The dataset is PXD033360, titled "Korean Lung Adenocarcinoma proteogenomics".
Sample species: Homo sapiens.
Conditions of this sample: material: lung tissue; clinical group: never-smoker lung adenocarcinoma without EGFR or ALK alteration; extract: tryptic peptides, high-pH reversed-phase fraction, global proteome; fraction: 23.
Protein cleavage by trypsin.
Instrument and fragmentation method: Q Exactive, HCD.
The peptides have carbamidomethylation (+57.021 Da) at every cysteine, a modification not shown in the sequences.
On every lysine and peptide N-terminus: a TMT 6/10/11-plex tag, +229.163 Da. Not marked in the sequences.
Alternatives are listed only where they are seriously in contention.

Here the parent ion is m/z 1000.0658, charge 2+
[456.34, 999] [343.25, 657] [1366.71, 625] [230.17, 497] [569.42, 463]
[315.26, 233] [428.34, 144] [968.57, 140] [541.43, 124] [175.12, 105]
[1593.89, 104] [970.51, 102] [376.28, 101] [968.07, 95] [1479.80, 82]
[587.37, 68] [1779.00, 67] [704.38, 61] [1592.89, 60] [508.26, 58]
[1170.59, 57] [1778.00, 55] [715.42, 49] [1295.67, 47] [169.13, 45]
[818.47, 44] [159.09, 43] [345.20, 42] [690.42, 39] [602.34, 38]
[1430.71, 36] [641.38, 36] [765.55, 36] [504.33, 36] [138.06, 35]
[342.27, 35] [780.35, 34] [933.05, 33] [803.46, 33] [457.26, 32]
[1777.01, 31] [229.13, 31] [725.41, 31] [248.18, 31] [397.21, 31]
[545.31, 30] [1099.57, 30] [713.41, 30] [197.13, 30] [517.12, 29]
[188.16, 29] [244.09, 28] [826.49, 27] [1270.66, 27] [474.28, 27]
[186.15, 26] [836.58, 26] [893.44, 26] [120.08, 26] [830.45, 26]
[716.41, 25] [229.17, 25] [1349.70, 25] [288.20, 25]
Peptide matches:
1. LLIPVAEGM(ox)NEIWLR [very high, 99%]
PTMs: oxidation on M9
Theoretical neutral mass: 1998.1175 Da
Explained intensity: 79%
Bonds covered: 11 of 14
Measured neutral mass: 1998.117 Da
Order not shown by the fragments: P4-V5, E7-M9
Annotation: {"b2": 456.34, "b1": 343.25, "y12-CH4SO": 1366.71, "intact tag": 230.17, "b3": 569.42, "a1": 315.26, "a2": 428.34, "prec-CH4SO++ isotope": 968.57, "a3": 541.43, "y1": 175.12, "y14-CH4SO isotope": 1593.89, "y8-CH4SO": 970.51, "prec-CH4SO++": 968.07, "y13-CH4SO": 1479.80, "y4": 587.37, "y14-CH4SO": 1592.89, "y10-CH4SO": 1170.59, "internal PV-CO": 169.13, "Imm-W": 159.09, "y12": 1430.71, "b5": 765.55, "y3-NH3": 457.26, "internal PVAE": 397.21, "internal PV": 197.13, "internal NE": 244.09, "y3": 474.28, "b6": 836.58, "y6": 830.45, "y5": 716.41, "y2": 288.20}